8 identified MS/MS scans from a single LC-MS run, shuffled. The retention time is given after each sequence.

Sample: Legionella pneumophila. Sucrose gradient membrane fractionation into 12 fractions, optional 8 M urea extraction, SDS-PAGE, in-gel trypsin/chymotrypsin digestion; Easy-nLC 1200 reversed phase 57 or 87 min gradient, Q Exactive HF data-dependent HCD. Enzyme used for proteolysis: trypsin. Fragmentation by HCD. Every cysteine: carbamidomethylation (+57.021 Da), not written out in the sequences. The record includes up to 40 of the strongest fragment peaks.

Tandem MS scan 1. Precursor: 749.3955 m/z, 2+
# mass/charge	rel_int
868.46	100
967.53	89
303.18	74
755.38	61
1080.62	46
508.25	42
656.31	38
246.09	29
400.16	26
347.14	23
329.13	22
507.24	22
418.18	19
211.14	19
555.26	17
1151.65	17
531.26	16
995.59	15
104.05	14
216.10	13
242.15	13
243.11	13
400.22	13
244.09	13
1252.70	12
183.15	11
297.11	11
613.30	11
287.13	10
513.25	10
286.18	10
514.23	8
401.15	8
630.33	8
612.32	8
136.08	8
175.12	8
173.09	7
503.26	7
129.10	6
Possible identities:
- MNTALVIVTHDQR [98%]
Fragment matches:
ion	m/z
M immonium	104.05
internal-TA	173.09
y1	175.12
internal-NT	216.10
internal-DQ	244.09
b2	246.09
internal-TAL	286.18
internal-NTA	287.13
y2	303.18
b3-H2O	329.13
b3	347.14
b4-H2O	400.16
internal-NTAL	400.22
b4-NH3	401.15
b4	418.18
a5	503.26
b5-H2O	513.25
b5-NH3	514.23
b5	531.26
y4	555.26
b6-H2O	612.32
b6-NH3	613.30
b6	630.33
y5	656.31
y6	755.38
y7	868.46
y8	967.53
y9	1080.62
y10	1151.65
y11	1252.70
RT (min): 24.2

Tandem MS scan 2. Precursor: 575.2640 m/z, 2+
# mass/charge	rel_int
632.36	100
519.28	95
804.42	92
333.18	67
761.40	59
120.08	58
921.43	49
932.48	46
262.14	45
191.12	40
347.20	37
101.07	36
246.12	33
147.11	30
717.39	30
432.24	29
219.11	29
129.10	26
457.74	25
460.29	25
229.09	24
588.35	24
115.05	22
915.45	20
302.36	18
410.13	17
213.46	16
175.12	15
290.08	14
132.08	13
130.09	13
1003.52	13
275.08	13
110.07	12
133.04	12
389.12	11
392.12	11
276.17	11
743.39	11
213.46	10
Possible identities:
- GGNCELSVADK [99%]
Fragment matches:
ion	m/z
b2	115.05
y1-H2O	129.10
y1-NH3	130.09
C(cam) immonium	133.04
y1	147.11
b3	229.09
y2	262.14
internal-NC	275.08
internal-CE	290.08
y3	333.18
b4	389.12
y4	432.24
y5	519.28
y6	632.36
y7-H2O	743.39
y7	761.40
y8	921.43
RT (min): 13.9

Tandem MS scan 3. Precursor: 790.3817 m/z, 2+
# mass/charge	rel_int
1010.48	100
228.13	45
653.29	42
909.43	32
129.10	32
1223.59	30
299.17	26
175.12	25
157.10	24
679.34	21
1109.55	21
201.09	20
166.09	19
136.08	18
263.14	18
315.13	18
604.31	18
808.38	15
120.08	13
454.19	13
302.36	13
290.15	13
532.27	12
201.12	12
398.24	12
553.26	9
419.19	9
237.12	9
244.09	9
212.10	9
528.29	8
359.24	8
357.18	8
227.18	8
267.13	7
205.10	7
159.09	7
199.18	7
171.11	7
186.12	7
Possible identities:
- GVAENVTTEFLEDR [99%]
Fragment matches:
ion	m/z
F immonium	120.08
a2	129.10
b2	157.10
internal-VA	171.11
y1	175.12
internal-AE	201.09
internal-VT	201.12
b3	228.13
internal-EN	244.09
y2	290.15
internal-AEN	315.13
b4	357.18
y3	419.19
b5-NH3	454.19
y4	532.27
b6-NH3	553.26
y5	679.34
y6	808.38
y7	909.43
y8	1010.48
y9	1109.55
y10	1223.59
RT (min): 36.6

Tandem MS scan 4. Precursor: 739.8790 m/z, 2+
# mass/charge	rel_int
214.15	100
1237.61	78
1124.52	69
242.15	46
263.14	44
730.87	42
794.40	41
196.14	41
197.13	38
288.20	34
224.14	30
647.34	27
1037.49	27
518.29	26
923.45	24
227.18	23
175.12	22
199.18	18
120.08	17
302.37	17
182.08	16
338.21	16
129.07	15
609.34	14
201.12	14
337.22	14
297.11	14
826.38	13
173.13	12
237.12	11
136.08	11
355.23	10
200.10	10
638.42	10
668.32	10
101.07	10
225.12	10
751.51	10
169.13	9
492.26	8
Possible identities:
- QILSNEFETEIR [99%]
Fragment matches:
ion	m/z
a1	101.07
F immonium	120.08
internal-LS-CO	173.13
y1	175.12
internal-IL-CO	199.18
internal-LS	201.12
a2	214.15
b2-H2O	224.14
b2-NH3	225.12
internal-IL	227.18
b2	242.15
y2	288.20
b3-H2O	337.22
b3-NH3	338.21
b3	355.23
y4	518.29
y5	647.34
b6-NH3	668.32
prec-H2O^2	730.87
y6	794.40
y7	923.45
y8	1037.49
y9	1124.52
y10	1237.61
RT (min): 32.1

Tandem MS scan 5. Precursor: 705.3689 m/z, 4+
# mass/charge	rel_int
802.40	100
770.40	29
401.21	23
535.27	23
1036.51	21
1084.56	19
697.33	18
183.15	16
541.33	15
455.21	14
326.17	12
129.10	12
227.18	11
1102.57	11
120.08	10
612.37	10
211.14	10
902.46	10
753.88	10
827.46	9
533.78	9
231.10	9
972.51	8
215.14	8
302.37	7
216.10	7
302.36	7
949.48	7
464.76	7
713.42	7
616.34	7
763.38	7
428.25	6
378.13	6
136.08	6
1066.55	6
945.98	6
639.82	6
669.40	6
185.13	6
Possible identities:
- KDAIIATNTSSIPLDEISSVM(ox)SKPER [99%]
Fragment matches:
ion	m/z
internal-IP-CO	183.15
internal-AI	185.13
internal-IP	211.14
internal-TN	216.10
internal-II	227.18
internal-PLD	326.17
y3	401.21
b4	428.25
internal-PLDE	455.21
b9^2	464.76
y14^3	535.27
b5	541.33
b6	612.37
y5	616.34
y11^2	639.82
y12^2	697.33
b7	713.42
y13^2	753.88
y6	763.38
y14-CH4SO^2	770.40
y14^2	802.40
b8	827.46
y16^2	902.46
y17^2	945.98
y8	949.48
y9-CH4SO	972.51
y9	1036.51
b11-H2O	1084.56
b11	1102.57
RT (min): 31.7

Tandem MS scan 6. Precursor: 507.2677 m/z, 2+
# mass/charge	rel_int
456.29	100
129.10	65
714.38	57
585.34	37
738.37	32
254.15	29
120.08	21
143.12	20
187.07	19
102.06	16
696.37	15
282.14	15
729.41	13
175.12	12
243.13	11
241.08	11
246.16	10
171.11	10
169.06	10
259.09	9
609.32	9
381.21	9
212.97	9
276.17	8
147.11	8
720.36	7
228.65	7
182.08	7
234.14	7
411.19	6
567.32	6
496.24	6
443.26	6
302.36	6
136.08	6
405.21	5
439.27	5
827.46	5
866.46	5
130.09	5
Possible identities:
- FKEIDFSK [99%]
Fragment matches:
ion	m/z
E immonium	102.06
F immonium	120.08
y1-H2O	129.10
y1-NH3	130.09
y1	147.11
y2	234.14
b2	276.17
y3	381.21
b3	405.21
y4	496.24
y5	609.32
y6-H2O	720.36
y6	738.37
y7	866.46
RT (min): 19.6

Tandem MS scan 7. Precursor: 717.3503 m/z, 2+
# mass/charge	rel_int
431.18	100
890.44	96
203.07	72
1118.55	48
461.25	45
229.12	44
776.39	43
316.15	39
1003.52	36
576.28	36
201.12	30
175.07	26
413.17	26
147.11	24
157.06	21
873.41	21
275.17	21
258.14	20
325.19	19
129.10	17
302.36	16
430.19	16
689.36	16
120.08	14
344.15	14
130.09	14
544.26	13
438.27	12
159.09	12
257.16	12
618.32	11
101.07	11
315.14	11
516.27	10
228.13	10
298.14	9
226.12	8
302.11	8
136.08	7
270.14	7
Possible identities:
- SDLDINSLDWQK [99%]
Fragment matches:
ion	m/z
Q immonium	101.07
y1-H2O	129.10
y1-NH3	130.09
y1	147.11
W immonium	159.09
a2	175.07
internal-SL	201.12
b2	203.07
internal-IN	228.13
internal-DL	229.12
y2-H2O	257.16
y2-NH3	258.14
y2	275.17
b3-H2O	298.14
internal-DW	302.11
internal-WQ	315.14
b3	316.15
internal-DLD	344.15
b4-H2O	413.17
internal-DINS	430.19
b4	431.18
y3	461.25
a5	516.27
b5	544.26
y4	576.28
y5	689.36
y6	776.39
y7-NH3	873.41
y7	890.44
y8	1003.52
y9	1118.55
RT (min): 34.4

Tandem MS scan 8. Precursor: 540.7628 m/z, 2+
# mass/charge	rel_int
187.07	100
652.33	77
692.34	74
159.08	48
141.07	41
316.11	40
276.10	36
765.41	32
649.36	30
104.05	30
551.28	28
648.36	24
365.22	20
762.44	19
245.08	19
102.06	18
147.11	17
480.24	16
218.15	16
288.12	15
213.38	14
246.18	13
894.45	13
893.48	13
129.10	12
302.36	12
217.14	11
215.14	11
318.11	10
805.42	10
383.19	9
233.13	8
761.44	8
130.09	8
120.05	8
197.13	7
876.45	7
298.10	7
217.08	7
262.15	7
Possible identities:
- ADELTADFAK [99%]
Fragment matches:
ion	m/z
E immonium	102.06
y1-H2O	129.10
y1-NH3	130.09
y1	147.11
a2	159.08
b2	187.07
internal-LT-H2O	197.13
internal-LT	215.14
internal-DE-CO	217.08
y2	218.15
internal-DE	245.08
a3	288.12
b3-H2O	298.10
b3	316.11
y3	365.22
y4	480.24
y5	551.28
y6	652.33
y7	765.41
y8-H2O	876.45
y8	894.45
RT (min): 23.8